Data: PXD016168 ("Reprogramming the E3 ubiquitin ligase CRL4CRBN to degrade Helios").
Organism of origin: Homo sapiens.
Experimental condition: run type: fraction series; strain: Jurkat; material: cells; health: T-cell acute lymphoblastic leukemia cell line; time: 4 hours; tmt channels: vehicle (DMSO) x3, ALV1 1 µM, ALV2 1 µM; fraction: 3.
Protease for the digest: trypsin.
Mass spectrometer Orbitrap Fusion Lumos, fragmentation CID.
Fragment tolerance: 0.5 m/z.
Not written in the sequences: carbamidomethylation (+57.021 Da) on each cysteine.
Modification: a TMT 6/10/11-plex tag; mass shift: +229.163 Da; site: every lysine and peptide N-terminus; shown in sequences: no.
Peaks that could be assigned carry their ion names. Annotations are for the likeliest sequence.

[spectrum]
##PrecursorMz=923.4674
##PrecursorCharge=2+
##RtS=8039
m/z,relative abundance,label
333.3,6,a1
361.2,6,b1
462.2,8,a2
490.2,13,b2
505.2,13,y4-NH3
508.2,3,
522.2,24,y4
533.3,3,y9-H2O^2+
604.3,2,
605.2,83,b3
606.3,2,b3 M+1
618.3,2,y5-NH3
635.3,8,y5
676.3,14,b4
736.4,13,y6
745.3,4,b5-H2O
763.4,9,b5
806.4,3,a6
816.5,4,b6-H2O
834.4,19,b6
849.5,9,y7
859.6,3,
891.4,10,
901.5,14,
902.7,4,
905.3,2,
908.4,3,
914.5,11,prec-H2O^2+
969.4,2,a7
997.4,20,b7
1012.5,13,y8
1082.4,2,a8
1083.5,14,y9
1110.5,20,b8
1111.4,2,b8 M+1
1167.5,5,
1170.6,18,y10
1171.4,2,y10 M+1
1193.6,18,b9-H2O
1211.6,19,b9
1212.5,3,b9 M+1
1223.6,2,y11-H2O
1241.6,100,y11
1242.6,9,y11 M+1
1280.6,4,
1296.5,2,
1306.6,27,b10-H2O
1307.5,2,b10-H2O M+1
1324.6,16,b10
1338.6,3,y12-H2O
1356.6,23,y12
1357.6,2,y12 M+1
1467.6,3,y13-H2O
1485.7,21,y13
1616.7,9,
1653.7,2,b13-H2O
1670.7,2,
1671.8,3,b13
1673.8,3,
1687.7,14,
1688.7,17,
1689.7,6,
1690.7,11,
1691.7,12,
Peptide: MEDASAYLTLPSYR 0.99
Mods: only the fixed ones
Molecular formula: C79[13C]4H129N18[15N]O26S
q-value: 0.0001
Species: Homo sapiens
Observed mass: 1844.920 Da